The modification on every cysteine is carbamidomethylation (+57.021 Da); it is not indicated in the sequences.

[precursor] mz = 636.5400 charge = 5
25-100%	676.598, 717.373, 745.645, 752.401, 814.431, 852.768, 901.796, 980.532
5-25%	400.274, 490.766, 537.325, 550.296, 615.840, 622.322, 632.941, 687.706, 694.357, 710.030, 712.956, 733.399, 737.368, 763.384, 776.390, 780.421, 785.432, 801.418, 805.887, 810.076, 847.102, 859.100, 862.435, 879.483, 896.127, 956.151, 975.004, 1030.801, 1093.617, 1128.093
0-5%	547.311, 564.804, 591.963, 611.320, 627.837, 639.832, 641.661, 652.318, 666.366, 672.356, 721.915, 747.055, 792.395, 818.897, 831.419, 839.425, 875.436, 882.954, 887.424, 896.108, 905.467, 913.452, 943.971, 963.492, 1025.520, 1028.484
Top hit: AKLYFDSVGHYSRPDVLHLTVNEHPRK, very high, 99%
Calculated monoisotopic mass: 3177.6472 Da
Precursor neutral mass: 3177.664 Da
Assignments: y3 = 400.274 | y8^2+ = 490.766 | y4 = 537.325 | y9^2+ = 547.311 | y10^2+ = 615.840 | precursor-H2O^5+ = 632.941 | y5 = 666.366 | y17^3+ = 687.706 | y12^2+ = 721.915 | y18^3+ = 733.399 | y19^3+ = 752.401 | y6-NH3 = 763.384 | y6 = 780.421 | y20^3+ = 785.432 | y21^3+ = 814.431 | y22^3+ = 852.768 | y7 = 879.483 | y23^3+ = 901.796 | y24^3+ = 956.151 | b9-H2O = 963.492 | b17^2+ = 975.004 | y8 = 980.532 | y9 = 1093.617 | y19^2+ = 1128.093

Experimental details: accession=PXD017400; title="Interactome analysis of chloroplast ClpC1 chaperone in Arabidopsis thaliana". Sample: Arabidopsis thaliana. Digest: trypsin. Measurements were performed with Q Exactive as the instrument.